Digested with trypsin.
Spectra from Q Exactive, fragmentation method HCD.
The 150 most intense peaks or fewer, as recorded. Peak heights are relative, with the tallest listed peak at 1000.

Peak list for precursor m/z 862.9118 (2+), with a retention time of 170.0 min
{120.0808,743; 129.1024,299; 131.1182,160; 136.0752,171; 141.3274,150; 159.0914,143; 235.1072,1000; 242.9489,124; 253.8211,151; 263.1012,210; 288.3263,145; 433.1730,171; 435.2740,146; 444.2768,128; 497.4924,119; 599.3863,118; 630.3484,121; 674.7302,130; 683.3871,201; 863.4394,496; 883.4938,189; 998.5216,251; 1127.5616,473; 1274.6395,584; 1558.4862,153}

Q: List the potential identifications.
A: DFSTFEDSIFTLFR
Probability correct: 99%
Alternatives: none

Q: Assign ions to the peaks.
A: 120.0808 = imm(F), 235.1072 = a2, 263.1012 = b2, 433.1730 = b4-H2O, 435.2740 = y3, 683.3871 = y5, 883.4938 = y7, 998.5216 = y8, 1127.5616 = y9, 1274.6395 = y10

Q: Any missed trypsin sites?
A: Count: 0.

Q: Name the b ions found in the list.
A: b2.

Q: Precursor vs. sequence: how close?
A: A theoretical m/z of 862.9120 puts the error at -0.2 ppm.